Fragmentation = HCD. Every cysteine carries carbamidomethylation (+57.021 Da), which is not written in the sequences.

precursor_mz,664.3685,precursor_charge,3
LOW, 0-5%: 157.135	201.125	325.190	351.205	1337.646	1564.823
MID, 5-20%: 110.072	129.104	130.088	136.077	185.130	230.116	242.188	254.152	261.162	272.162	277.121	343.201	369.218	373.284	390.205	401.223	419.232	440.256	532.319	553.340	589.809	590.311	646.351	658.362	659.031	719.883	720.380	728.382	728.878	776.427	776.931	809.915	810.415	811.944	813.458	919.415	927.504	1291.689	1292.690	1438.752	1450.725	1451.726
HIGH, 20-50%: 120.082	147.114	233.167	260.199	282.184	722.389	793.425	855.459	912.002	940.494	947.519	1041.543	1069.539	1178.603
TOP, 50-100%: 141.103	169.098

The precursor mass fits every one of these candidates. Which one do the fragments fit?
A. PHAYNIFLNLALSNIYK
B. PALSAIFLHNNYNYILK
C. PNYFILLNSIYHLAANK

B
b and y ions matched in the spectrum: 3 for A, 23 for B and 2 for C.

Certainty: near certain
Peak identities:
169.098: b2
141.103: a2
260.199: y2
912.002: y15++
947.519: y16++
855.459: y14++
1178.603: y9
147.114: y1
1041.543: y8
233.167: internal IF-CO
282.184: b3
120.082: Imm-F
136.077: Imm-Y
590.311: y9++ M+1
589.809: y9++
129.104: y1-H2O
110.072: Imm-H
272.162: internal ALS
720.380: y11++ M+1
261.162: internal IF
728.878: b13++ M+1
343.201: internal ALSA
719.883: y11++
130.088: y1-NH3
646.351: y10++
1438.752: y11
813.458: y6
1292.690: y10 M+1
373.284: y3
927.504: y7
810.415: b14++ M+1
254.152: internal ALS-H2O
811.944: y13++
553.340: b6
728.382: b13++
776.931: y12++ M+1
440.256: b5
369.218: b4
809.915: b14++
1291.689: y10
419.232: internal SAIF
185.130: internal AL
776.427: y12++
658.362: precursor-H2O+++
242.188: y2-H2O
201.125: internal LS
351.205: b4-H2O
157.135: internal AL-CO